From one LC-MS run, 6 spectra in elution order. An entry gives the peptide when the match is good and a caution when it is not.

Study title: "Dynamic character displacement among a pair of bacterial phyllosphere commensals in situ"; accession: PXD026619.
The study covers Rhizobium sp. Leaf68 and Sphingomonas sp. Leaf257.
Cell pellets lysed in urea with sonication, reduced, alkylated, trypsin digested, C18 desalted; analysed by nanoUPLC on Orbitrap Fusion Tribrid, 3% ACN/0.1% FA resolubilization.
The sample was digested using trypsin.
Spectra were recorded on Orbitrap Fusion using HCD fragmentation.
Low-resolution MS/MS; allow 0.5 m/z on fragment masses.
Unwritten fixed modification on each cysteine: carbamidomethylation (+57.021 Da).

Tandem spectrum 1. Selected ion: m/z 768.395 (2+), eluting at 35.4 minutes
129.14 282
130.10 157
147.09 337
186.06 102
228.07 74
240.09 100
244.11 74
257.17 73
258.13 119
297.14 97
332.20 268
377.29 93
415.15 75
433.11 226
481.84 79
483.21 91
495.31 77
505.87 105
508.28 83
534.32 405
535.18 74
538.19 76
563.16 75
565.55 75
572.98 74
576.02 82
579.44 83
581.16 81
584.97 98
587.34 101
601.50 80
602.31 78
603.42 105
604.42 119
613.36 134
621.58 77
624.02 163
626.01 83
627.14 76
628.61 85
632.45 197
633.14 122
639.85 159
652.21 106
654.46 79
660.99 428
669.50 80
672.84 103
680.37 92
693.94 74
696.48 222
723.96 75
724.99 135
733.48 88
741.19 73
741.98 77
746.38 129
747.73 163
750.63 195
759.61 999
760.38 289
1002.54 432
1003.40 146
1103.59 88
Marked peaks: none made
Leading candidate: unknown

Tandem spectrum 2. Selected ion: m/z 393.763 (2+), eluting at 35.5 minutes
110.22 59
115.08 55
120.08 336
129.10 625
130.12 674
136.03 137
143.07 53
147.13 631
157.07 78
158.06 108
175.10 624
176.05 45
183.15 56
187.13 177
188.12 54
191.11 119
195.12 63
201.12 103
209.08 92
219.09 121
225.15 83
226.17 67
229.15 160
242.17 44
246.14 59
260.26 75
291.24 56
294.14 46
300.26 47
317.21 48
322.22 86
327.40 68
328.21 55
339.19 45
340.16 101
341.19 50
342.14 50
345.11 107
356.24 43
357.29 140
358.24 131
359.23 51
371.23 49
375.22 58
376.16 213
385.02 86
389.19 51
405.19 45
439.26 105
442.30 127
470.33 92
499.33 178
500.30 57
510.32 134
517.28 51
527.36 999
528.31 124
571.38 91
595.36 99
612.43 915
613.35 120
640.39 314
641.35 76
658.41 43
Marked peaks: 147.13 [y1], 260.26 [y2], 317.21 [y3], 517.28 [y5], 357.29 [b3], 470.33 [b4], 527.36 [b5], 640.39 [b6], 300.26 [y3-NH3], 339.19 [b3-H2O], 340.16 [b3-NH3], 510.32 [b5-NH3], 129.10 [a1], 499.33 [y5-H2O or a5], 385.02 [prec-H2O^2], 528.31 [b5+i], 641.35 [b6+i]
Leading candidate: RISLGLK
Certainty: 80%
Alternatives: other 20%

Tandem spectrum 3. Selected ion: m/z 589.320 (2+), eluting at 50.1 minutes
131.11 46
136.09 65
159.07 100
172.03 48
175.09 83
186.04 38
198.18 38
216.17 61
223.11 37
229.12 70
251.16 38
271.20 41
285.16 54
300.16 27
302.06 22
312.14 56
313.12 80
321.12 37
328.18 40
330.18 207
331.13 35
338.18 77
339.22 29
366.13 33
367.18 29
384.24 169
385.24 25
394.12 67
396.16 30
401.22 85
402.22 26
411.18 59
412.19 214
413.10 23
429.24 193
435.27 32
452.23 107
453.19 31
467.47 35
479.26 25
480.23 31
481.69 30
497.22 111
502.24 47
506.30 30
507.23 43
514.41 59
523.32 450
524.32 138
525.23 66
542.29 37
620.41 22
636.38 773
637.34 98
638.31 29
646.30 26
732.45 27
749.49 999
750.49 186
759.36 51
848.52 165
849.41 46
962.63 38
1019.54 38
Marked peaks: 175.09 [y1], 636.38 [y5], 749.49 [y6], 328.18 [b3], 429.24 [b4], 542.29 [b5], 384.24 [y3-H2O], 732.45 [y6-NH3], 411.18 [b4-H2O], 412.19 [b4-NH3], 300.16 [a3], 401.22 [a4], 413.10 [b4-NH3+i], 637.34 [y5+i], 750.49 [y6+i]
Leading candidate: VLDTLSM[Oxidation]ARR
Certainty: 30%
Alternatives: LAEDLRAYAR 25%; other 45%

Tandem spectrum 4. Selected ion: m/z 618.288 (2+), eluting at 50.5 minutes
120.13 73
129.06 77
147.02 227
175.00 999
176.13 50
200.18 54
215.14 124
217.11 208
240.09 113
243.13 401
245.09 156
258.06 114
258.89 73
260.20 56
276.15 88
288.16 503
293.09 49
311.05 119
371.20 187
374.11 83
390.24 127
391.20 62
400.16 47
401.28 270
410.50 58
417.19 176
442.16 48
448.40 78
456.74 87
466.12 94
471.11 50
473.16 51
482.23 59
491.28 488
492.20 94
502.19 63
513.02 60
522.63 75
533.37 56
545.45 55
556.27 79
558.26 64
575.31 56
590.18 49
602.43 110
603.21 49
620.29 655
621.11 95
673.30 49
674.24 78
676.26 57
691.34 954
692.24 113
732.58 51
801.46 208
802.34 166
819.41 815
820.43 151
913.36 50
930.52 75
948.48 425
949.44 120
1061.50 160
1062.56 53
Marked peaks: 175.00 [y1], 691.34 [y6], 1061.50 [b10], 417.19 [y4-NH3], 674.24 [y6-NH3], 258.06 [b2-H2O or y2-H2O], 276.15 [b2 or y2], 692.24 [y6+i], 1062.56 [b10+i]
Leading candidate: KM[Oxidation]GDPQEASTR
Certainty: 25%
Alternatives: other 75%

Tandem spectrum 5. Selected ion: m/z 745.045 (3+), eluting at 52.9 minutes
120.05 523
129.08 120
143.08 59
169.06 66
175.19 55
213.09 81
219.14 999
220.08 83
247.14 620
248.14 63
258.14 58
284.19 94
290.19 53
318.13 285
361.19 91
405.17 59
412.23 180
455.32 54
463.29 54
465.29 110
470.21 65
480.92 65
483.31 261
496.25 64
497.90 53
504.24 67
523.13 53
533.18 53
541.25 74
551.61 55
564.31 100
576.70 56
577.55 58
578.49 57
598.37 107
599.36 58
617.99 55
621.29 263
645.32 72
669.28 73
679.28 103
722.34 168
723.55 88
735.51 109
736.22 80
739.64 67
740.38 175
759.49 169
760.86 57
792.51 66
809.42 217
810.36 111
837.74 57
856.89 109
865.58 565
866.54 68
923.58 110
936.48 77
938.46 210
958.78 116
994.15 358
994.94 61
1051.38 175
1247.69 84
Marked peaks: 463.29 [y5], 564.31 [y6], 621.29 [y7], 722.34 [y8], 809.42 [y9], 405.17 [y9^2], 938.46 [y10], 1051.38 [y11], 1247.69 [y13], 483.31 [y15^3], 759.49 [y16^2], 865.58 [y18^2], 958.78 [y20^2], 994.15 [y21^2], 247.14 [b2], 318.13 [b3], 504.24 [b5], 129.08 [y1-H2O], 219.14 [a2], 290.19 [a3], 361.19 [a4], 856.89 [y18-NH3^2 or y18-H2O^2], 120.05 [F immonium], 810.36 [y9+i]
Leading candidate: FVAADPDAKAPVIESTGTGAGMK
Certainty: 99%

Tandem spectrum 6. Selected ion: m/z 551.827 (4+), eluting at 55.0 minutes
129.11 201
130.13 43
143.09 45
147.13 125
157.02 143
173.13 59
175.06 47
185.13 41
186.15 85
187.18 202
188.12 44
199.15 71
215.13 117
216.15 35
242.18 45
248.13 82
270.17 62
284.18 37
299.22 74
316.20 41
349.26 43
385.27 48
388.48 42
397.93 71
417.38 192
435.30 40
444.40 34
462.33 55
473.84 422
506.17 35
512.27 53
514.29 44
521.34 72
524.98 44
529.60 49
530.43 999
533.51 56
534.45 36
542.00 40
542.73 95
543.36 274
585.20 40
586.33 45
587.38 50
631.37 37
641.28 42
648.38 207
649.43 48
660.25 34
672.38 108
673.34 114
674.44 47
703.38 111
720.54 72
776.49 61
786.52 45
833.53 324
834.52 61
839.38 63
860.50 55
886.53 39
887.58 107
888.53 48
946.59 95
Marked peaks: none made
Leading candidate: no confident match